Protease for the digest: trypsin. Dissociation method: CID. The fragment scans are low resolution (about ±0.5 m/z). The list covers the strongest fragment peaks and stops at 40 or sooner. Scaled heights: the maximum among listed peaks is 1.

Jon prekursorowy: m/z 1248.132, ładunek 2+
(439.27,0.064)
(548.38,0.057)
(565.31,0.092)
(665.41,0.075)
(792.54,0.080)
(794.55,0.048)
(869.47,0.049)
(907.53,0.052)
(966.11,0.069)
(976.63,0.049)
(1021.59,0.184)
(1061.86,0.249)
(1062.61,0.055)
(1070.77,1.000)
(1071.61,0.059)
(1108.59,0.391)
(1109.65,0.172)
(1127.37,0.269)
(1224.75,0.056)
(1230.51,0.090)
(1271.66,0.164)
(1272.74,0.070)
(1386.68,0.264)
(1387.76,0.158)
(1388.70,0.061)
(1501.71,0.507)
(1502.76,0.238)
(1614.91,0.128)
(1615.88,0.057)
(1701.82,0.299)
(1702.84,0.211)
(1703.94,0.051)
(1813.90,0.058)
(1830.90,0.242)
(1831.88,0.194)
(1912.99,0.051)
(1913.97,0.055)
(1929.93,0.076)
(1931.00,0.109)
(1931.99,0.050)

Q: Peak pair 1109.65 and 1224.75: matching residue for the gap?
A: The match is aspartate (D): gap 115.10, residue mass 115.03.

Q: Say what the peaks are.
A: 565.31 [y5], 792.54 [y7], 907.53 [y8], 1021.59 [y9], 1108.59 [y10], 1271.66 [y11], 1386.68 [y12], 1501.71 [y13], 1614.91 [y14], 1701.82 [y15], 1830.90 [y16], 1929.93 [y17], 1070.77 [y19^2], 1127.37 [y20^2], 665.41 [b6], 794.55 [b7], 1109.65 [b10], 1224.75 [b11], 1387.76 [b12], 1931.00 [b17], 1813.90 [y16-NH3], 976.63 [b9-H2O], 1272.74 [y11 iso1], 1388.70 [b12 iso1], 1502.76 [y13 iso1], 1615.88 [y14 iso1], 1702.84 [y15 iso1], 1831.88 [y16 iso1], 1931.99 [b17 iso1]

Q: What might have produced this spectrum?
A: ELLPLVESIDDYSNDNLFASIK
Confidence: 99%
Close rivals: none close

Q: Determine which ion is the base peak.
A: What appears at m/z 1070.77 is y19^2, namely the last 19 residues (PLVESIDDYSNDNLFASIK), charge 2+.